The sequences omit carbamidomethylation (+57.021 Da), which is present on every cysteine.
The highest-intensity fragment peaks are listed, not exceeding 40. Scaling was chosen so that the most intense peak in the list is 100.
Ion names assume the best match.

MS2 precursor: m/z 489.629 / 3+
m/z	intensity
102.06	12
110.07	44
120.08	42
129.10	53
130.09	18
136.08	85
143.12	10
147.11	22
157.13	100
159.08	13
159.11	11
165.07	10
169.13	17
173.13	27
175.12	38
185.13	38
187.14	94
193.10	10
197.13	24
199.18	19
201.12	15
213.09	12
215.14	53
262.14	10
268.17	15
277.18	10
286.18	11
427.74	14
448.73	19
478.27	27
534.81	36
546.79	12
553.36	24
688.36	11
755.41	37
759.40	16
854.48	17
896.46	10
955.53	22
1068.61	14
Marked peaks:
175.12	y(1)
553.36	y(4)
277.18	y(4)(2+)
755.41	y(6)
854.48	y(7)
427.74	y(7)(2+)
955.53	y(8)
478.27	y(8)(2+)
1068.61	y(9)
534.81	y(9)(2+)
185.13	b(2)
286.18	b(3)
268.17	b(3)-H2O
157.13	a(2)
173.13	TV-CO internal
187.14	LT-CO internal
197.13	LT-H2O internal
201.12	TV internal
215.14	LT internal
110.07	H immonium
Best hit: ALTILTVSDHIKR (secure, 99%)
Mods: none
Monoisotopic mass: 1465.8617 Da
Cleavages seen: 8 of 12
Observed mass: 1465.865 Da
Order not shown by the fragments: A1-L2, S8-D9, H10-K12

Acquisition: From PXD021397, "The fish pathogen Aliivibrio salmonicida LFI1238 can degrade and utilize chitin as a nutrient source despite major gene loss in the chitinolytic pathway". The biological source of the sample is Aliivibrio salmonicida LFI1238. Sample details: strain: LFI1238; medium: minimal medium with 1% beta-chitin as sole carbon source; time: mid-exponential phase. The proteins had been digested by trypsin. The mass spectrometer used was Q Exactive, with HCD as the fragmentation method.